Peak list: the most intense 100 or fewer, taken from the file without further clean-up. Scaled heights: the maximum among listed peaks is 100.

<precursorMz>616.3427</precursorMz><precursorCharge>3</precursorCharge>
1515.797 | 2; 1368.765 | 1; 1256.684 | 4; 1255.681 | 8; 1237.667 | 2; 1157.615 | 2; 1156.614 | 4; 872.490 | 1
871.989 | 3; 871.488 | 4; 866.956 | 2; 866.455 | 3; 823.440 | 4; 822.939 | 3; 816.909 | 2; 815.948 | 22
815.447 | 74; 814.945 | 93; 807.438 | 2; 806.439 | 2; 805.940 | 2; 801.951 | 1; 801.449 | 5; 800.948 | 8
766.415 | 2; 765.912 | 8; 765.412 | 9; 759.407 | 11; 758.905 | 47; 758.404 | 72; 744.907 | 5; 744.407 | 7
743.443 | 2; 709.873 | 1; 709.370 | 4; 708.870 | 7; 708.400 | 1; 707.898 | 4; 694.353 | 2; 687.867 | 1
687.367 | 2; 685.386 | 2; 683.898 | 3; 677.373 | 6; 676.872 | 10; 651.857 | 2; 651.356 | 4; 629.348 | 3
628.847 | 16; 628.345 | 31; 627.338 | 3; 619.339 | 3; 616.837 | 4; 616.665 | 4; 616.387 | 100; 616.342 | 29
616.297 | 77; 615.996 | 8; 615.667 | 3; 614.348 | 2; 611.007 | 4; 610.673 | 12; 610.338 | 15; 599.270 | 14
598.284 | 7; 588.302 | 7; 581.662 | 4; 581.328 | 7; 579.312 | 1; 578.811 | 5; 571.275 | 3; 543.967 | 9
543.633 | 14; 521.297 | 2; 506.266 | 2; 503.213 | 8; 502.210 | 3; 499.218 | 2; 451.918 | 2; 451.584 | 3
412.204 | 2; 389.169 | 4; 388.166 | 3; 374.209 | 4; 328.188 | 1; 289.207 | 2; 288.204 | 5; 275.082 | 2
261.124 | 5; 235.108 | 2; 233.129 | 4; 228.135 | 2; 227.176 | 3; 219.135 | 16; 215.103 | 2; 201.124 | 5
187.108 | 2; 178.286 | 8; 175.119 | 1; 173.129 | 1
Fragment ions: 219.135 (y2), 521.297 (b9^2), 1156.614 (b10), 578.811 (b10^2), 1255.681 (b11), 628.345 (b11^2), 676.872 (b12^2), 1515.797 (b13), 758.404 (b13^2), 814.945 (b14^2), 871.488 (b15^2), 201.124 (y2-H2O), 1237.667 (b11-H2O), 619.339 (b11-H2O^2), 805.940 (b14-H2O^2), 235.108 (a2), 610.338 (p-H2O^3), 616.342 (p^3), 187.108 (internal DV-CO), 215.103 (internal DV), 227.176 (internal LL), 228.135 (internal QV), 233.129 (internal PY-CO), 261.124 (internal PY), 328.188 (internal VLD), 374.209 (internal PYL), 579.312 (b10^2 isotope), 610.673 (p-H2O^3 isotope), 611.007 (p-H2O^3 2nd isotope), 628.847 (b11^2 isotope), 629.348 (b11^2 2nd isotope), 677.373 (b12^2 isotope), 758.905 (b13^2 isotope), 759.407 (b13^2 2nd isotope), 806.439 (b14-H2O^2 isotope), 815.447 (b14^2 isotope), 815.948 (b14^2 2nd isotope), 871.989 (b15^2 isotope), 872.490 (b15^2 2nd isotope), 1157.615 (b10 isotope), 1256.684 (b11 isotope)
Interpretation: DFGKRPQVLDVPYLLS, probability 0.90
Modifications: none
Chemical formula: C86H135N21O24
Intensity explained: 57%
Backbone bonds with an ion: 7 of 15
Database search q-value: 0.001
Protein's organism: Escherichia coli
Precursor neutral mass: 1846.006 Da
Termini: one end was not made by the enzyme
Order not shown by the fragments: D1-L9

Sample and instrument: The sample was sourced from Escherichia coli. Whole-cell cross-linking of E. coli, RpoB pull-down, digestion, peptide size-exclusion chromatography fractionation; LC-MS/MS on Orbitrap Fusion Lumos. Enzyme: trypsin. Fragmentation: HCD; instrument: Orbitrap Fusion Lumos.